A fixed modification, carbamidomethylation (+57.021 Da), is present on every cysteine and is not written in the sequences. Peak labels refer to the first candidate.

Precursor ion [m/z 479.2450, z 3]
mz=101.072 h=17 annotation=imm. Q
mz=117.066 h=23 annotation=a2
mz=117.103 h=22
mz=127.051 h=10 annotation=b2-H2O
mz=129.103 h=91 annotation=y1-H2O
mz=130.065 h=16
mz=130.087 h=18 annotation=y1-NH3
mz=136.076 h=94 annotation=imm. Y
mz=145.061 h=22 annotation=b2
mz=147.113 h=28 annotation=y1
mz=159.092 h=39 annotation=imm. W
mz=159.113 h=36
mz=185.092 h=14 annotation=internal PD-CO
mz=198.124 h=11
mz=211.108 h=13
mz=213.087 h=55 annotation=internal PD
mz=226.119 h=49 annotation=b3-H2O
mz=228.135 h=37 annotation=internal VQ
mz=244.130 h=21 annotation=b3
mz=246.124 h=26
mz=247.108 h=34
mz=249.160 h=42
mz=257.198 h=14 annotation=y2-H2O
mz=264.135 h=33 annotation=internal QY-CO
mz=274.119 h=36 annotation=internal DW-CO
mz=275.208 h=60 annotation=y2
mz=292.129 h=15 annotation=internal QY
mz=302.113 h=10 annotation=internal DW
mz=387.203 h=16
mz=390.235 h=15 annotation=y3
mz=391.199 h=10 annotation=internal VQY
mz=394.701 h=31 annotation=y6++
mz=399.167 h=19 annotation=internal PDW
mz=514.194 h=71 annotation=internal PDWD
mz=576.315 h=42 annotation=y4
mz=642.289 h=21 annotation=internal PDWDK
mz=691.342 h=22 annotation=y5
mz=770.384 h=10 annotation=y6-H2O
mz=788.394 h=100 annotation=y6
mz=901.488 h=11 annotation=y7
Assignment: GSVQYLPDWDKK
Reliability: secure
Molecular formula: C66H98N16O20
Calculated monoisotopic mass: 1434.7143 Da
Precursor error: -0.8 ppm
Explained intensity: 83%
Bond coverage: 9 of 11
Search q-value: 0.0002
Measured neutral mass: 1434.713 Da
Stretches of unproven order: G1-S2, Q4-Y5

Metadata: Enzyme used for proteolysis: trypsin. Spectra from Q Exactive, fragmentation method HCD.